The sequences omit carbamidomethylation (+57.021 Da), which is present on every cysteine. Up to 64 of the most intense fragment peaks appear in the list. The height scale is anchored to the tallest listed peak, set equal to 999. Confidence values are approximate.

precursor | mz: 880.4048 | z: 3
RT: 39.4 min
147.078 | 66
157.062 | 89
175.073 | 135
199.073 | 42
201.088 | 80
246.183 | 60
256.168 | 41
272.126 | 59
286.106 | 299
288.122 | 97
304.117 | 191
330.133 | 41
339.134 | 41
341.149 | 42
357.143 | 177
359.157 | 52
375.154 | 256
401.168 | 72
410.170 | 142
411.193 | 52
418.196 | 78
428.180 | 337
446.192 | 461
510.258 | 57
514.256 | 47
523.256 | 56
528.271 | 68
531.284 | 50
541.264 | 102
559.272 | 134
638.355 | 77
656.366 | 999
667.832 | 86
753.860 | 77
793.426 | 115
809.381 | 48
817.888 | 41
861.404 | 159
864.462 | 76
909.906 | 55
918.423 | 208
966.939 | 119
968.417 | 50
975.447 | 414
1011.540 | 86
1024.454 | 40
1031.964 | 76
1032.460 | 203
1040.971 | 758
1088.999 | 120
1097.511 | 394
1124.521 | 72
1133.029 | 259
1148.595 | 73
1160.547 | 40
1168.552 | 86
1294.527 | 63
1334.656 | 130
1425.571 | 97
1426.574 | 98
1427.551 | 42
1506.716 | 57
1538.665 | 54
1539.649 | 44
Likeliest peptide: SSEAAIMNNSQGDGEHFAHPPSEVK - 99%
Mods: none
Calculated monoisotopic mass: 2638.1718 Da
Share of listed intensity explained: 88%
Bonds covered: 17 of 24
Protein match: Cilia- and flagella-associated protein 36 (CFAP36, Q96G28)
Taxon: Homo sapiens
Stretches of unproven order: G12-D13, G14-E15, P20-E23, V24-K25
Fragment matches:
ion	m/z
a2+	147.078
b2-H2O+	157.062
b2+	175.073
int EA	201.088
y2+	246.183
int AAI	256.168
int EAA	272.126
b3-H2O+	286.106
int SEA	288.122
b3+	304.117
b4-H2O+	357.143
int SEAA	359.157
b4+	375.154
int PPSE	411.193
a5+	418.196
b5-H2O+	428.180
b5+	446.192
int PPSEV	510.258
a6+	531.284
b6-H2O+	541.264
b6+	559.272
y6-H2O+	638.355
y6+	656.366
y12++	667.832
y14++	753.860
y7+	793.426
y15-NH3++	809.381
y15++	817.888
y16++	861.404
y8+	864.462
y17-NH3++	909.906
y17++	918.423
y18-NH3++	966.939
y18++	975.447
y9+	1011.540
y19-H2O++	1031.964
y19-NH3++	1032.460
y19++	1040.971
y20-NH3++	1088.999
y20++	1097.511
y21-NH3++	1124.521
y21++	1133.029
y10+	1148.595
y22++	1168.552
y12+	1334.656
y14+	1506.716

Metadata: In terms of species, the sample is from Homo sapiens. Fragmentation = HCD.